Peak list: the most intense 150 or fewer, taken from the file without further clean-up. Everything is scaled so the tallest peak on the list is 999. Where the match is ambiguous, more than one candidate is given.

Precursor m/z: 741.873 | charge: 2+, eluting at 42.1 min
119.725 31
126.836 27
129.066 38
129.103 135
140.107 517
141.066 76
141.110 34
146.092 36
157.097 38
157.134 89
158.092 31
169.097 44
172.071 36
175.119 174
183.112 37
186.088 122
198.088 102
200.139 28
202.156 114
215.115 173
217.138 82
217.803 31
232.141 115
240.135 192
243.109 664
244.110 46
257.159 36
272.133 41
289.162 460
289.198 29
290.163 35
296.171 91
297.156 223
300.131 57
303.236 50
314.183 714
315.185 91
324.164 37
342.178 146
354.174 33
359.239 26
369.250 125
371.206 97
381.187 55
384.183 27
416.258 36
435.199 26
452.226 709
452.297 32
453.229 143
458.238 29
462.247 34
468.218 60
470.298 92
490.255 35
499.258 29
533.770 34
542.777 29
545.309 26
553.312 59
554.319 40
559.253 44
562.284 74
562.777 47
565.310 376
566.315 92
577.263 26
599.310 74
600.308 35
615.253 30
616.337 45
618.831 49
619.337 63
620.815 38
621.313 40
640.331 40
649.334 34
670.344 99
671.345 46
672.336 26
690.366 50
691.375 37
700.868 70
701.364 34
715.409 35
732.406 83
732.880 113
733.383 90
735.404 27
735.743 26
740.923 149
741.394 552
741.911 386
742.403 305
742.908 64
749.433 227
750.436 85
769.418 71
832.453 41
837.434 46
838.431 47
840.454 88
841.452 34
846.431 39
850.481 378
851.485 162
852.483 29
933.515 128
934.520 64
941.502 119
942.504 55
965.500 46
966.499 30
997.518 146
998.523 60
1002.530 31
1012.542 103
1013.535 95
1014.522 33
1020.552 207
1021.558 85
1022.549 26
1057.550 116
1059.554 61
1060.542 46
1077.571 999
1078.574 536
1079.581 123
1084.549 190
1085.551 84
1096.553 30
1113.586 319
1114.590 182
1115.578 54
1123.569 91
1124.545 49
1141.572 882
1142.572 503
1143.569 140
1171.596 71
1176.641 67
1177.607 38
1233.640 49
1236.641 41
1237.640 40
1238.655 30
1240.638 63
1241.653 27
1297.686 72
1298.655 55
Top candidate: GGAGVGSM[+15.9949]TK[+56.0262]IYGGR
Certainty: good, 90%
Monoisotopic mass: 1481.7297 Da
Matched intensity: 58%
Bonds covered: 12 of 14
Protein: Small ribosomal subunit protein eS19 (RPS19, P39019)
Location: 68-82
Observed mass: 1481.731 Da
Order taken from the database: G1-A3
Fragment assignments: 175.119: y1, 232.141: y2, 289.162: y3, 452.226: y4, 565.310: y5, 749.433: y6, 850.481: y7, 997.518: y8, 499.258: y8++, 1084.549: y9, 542.777: y9++, 1141.572: y10, 1240.638: y11, 649.334: y12++, 186.088: b3, 243.109: b4, 342.178: b5, 215.115: y2-NH3, 272.133: y3-NH3, 435.199: y4-NH3, 732.406: y6-NH3, 933.515: y8-CH4SO, 490.255: y8-H2O++, 1020.552: y9-CH4SO, 533.770: y9-H2O++, 1077.571: y10-CH4SO, 1123.569: y10-H2O, 1124.545: y10-NH3, 562.284: y10-H2O++, 562.777: y10-NH3++, 1176.641: y11-CH4SO, 640.331: y12-H2O++, 324.164: b5-H2O, 381.187: b6-H2O, 468.218: b7-H2O, 615.253: b8-H2O, 158.092: a3, 314.183: a5, 129.066: int GA, 129.103: int GV-CO, 157.097: int GV, 290.163: y3 13C, 315.185: a5 13C, 453.229: y4 13C, 566.315: y5 13C, 750.436: y6 13C, 851.485: y7 13C, 852.483: y7 13C2, 934.520: y8-CH4SO 13C, 998.523: y8 13C, 1021.558: y9-CH4SO 13C, 1078.574: y10-CH4SO 13C, 1079.581: y10-CH4SO 13C2, 1085.551: y9 13C, 1142.572: y10 13C, 1143.569: y10 13C2

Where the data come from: Sampled organism(s): Homo sapiens. Experimental condition: strain: U2OS; material: cells (histone gel bands from total extract). Cleavage enzyme: trypsin. These are HCD spectra acquired on Q Exactive HF.